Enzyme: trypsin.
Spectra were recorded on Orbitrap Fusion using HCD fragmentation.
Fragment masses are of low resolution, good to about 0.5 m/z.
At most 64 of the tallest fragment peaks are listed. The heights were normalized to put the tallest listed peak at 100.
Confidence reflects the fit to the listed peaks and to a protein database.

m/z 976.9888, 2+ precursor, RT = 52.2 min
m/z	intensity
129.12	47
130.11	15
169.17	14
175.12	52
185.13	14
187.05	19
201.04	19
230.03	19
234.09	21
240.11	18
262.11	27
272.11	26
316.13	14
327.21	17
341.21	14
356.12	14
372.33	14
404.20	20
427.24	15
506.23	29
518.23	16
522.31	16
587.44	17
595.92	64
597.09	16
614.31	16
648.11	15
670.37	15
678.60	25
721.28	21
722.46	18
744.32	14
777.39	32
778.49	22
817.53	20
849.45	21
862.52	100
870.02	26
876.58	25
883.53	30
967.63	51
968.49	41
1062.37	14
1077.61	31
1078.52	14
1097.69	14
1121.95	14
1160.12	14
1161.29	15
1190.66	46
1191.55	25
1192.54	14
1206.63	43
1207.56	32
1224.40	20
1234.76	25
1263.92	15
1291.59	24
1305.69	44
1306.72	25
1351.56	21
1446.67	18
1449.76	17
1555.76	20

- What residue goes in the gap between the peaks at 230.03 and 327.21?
  The separation is 97.18, consistent with proline (P) at residue mass 97.05.

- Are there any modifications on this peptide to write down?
  None.

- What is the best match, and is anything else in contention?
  {"NDPASYVEVEKGQLTFR": "99%"}

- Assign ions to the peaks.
  862.52	y15^2
175.12	y1
967.63	parent-H2O^2
1305.69	y11
1206.63	y10
1207.56	y10 13C
1077.61	y9
1306.72	y11 13C
849.45	y7
721.28	y6
1555.76	y13
230.03	b2
327.21	b3
518.23	y4-H2O
648.11	b6
1078.52	y9 13C

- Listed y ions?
  y1, y6, y7, y9, y10, y11, y13 and y15.

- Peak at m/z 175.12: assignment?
  mz=175.12; ion=y1; description=the last residue (R), charge 1+